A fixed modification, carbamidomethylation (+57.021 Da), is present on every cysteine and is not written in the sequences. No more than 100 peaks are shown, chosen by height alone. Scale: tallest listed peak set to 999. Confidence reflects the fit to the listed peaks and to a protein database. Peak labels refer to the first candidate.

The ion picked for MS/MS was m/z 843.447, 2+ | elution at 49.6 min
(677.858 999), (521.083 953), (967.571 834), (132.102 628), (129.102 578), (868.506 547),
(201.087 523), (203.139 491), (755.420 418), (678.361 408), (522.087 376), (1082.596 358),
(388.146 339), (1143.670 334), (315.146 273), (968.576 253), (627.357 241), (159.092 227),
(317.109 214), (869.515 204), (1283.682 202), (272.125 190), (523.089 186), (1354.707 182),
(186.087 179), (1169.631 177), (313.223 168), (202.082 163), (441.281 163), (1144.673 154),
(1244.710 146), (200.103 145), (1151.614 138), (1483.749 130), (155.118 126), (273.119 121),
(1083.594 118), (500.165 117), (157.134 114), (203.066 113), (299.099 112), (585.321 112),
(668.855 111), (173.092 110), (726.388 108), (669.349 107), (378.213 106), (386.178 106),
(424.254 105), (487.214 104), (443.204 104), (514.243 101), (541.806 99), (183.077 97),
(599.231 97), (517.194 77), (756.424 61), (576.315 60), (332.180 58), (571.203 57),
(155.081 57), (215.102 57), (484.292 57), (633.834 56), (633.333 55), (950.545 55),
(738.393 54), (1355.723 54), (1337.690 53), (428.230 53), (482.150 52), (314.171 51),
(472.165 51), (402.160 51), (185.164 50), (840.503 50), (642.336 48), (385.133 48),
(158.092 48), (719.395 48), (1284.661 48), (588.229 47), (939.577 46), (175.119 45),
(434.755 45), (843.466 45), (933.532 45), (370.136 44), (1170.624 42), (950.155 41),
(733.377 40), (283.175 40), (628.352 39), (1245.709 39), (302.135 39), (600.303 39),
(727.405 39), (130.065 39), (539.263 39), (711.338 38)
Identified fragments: b12++ at 677.858, b8 at 967.571, y1 at 132.102, b7 at 868.506, AE internal at 201.087, y2 at 203.139, b6 at 755.420, b12++ 13C at 678.361, b9 at 1082.596, DSNA internal at 388.146, QW internal at 315.146, b8 13C at 968.576, b5 at 627.357, imm. W at 159.092, DSN internal at 317.109, b7 13C at 869.515, b11 at 1283.682, AEA internal at 272.125, b12 at 1354.707, NA internal at 186.087, b10 at 1169.631, b3 at 313.223, SN internal at 202.082, b4 at 441.281, AQ internal at 200.103, b10-H2O at 1151.614, b13 at 1483.749, SNA internal at 273.119, b9 13C at 1083.594, DS internal at 203.066, DSN-H2O internal at 299.099, b10++ at 585.321, b12-H2O++ at 668.855, AE-CO internal at 173.092, b4-NH3 at 424.254, QWQ internal at 443.204, AQWQ internal at 514.243, b9++ at 541.806, AE-H2O internal at 183.077, b6 13C at 756.424, b10-H2O++ at 576.315, y3 at 332.180, VD internal at 215.102, b8++ at 484.292, b11-NH3++ at 633.834, b11-H2O++ at 633.333, b8-NH3 at 950.545, b6-NH3 at 738.393, b12-NH3 at 1337.690, WQL internal at 428.230, y3-H2O at 314.171, SNAE internal at 402.160, a7 at 840.503, b11++ at 642.336, NA-CO internal at 158.092, a8 at 939.577, b7++ at 434.755, b13-H2O++ at 733.377, VDS internal at 302.135
Proposed peptide: KIAQWQLVDSNAEAL
Estimated probability: 99%
Could also be: none found
PTMs: none
From protein: Soluble lytic murein transglycosylase SdpA (sdpA, A0A0H3C7P1)
Location: 88-102
Organism: Caulobacter vibrioides
Observed mass: 1684.879 Da
Peptide ends: one end was not made by the enzyme
Order not fixed by the main ion series: K1-A3

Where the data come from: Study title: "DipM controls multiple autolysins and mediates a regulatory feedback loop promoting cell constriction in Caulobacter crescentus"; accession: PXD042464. Sample origin: Caulobacter vibrioides. Digestion: trypsin. Which instrument and fragmentation? Q Exactive Plus and HCD.